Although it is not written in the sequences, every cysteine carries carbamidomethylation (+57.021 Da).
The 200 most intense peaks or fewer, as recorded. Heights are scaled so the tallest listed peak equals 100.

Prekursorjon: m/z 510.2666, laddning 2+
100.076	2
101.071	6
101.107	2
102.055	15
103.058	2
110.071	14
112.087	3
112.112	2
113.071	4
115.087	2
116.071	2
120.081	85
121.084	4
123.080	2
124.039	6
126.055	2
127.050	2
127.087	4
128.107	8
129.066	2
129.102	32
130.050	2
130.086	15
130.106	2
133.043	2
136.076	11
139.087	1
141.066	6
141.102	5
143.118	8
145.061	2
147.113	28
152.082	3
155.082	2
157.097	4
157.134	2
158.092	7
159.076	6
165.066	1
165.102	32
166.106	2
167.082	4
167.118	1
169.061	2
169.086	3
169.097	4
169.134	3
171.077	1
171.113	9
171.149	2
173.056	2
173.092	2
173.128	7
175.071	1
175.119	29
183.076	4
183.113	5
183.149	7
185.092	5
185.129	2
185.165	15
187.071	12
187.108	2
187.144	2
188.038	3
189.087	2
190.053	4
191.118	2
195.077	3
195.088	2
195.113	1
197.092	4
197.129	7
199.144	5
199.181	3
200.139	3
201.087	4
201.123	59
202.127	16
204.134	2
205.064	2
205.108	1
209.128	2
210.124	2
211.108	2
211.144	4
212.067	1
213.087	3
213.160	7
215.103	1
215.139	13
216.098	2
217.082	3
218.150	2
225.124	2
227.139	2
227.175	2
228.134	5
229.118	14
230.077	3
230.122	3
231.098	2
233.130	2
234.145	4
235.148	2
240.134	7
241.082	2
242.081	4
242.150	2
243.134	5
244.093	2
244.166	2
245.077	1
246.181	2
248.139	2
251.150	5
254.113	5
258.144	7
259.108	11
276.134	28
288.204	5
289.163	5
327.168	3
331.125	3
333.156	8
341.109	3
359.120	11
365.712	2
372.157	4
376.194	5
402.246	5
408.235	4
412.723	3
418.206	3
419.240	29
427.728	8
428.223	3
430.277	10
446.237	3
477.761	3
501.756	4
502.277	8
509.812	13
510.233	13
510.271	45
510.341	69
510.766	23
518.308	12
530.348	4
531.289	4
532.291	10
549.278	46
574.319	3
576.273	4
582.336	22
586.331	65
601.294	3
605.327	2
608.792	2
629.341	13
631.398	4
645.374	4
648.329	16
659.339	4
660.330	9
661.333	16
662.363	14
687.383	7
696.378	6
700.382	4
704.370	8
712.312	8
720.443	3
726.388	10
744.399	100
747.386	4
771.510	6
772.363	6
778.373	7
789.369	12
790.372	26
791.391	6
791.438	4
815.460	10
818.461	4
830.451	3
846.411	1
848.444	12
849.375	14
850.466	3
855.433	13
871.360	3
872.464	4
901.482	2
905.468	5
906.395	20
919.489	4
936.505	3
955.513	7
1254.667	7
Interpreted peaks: 744.399 y7, 120.081 immonium F, 586.331 y5, 510.271 prec(2+), 175.119 y1, 276.134 b2, 855.433 y8-NH3, 259.108 b2-NH3, 726.388 y7-H2O, 333.156 b3, 427.728 y8-H2O(2+), 158.092 y1-NH3, 687.383 y6, 101.071 immonium Q, 289.163 y2, 376.194 y3, 872.464 y8, 121.084 immonium F M+1, 501.756 prec-NH3(2+), 428.223 y8-NH3(2+), 112.087 immonium R-NH3, 248.139 a2
Top candidate: FQGTPLSNR (99%)
PTMs: none | Elemental formula: C44H70N14O14 | Mass error: -0.9 ppm | Bonds covered: 7 of 8 | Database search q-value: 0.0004 | Observed mass: 1018.519 Da | Order not fixed by the main ion series: P5-L6

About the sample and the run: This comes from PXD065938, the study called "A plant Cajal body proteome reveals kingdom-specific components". The sample originates from Nicotiana benthamiana. Formaldehyde-fixed leaves; FANS then FAPS of CoilinA-GFP particles, ultracentrifugation; or TurboID biotin labelling with streptavidin enrichment. SDS-PAGE in-gel digestion, C18 StageTips; nanoLC-MS/MS on Exploris 480 (top20 HCD) or Q Exactive HF (top7). Conditions of this sample: material: leaf nuclear fractions and isolated Cajal bodies; extract: fluorescence-activated sorted nuclei and particles, crosslink reversed; method: label-free, Orbitrap Exploris 480, top20 HCD; pooled peak list. The protease here was trypsin. The software merged each recognised isotope cluster into one peak at charge 1.